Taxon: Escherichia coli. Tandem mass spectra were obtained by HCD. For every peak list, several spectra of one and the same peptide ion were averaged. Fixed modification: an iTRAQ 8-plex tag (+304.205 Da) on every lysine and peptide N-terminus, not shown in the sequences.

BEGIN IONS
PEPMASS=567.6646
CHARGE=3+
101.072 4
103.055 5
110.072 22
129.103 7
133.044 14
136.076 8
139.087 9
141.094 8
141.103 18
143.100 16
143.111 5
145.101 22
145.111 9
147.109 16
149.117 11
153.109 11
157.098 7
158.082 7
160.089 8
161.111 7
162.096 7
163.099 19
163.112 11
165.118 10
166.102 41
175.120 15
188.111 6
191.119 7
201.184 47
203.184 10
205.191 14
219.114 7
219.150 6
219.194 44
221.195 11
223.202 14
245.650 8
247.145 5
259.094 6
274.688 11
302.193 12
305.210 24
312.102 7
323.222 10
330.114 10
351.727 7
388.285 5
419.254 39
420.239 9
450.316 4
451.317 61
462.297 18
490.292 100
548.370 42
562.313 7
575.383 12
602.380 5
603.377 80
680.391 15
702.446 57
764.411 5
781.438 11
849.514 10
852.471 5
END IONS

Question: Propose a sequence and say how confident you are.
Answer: NAIVFATNDK, probability 99%

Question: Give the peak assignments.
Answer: 451.317 [y1], 680.391 [y3], 781.438 [y4], 852.471 [y5], 419.254 [b1], 490.292 [b2], 603.377 [b3], 702.446 [b4], 849.514 [b5], 764.411 [y4-NH3], 462.297 [a2], 575.383 [a3], 305.210 [whole tag]

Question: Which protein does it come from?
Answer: Cyclic di-GMP-binding protein (bcsB, P37652), residues 276 to 285.

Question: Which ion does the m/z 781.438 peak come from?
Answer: You are looking at y4 at m/z 781.438, which corresponds to the last 4 residues (TNDK), charge 1+.

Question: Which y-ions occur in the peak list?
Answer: y1, y3, y4 and y5.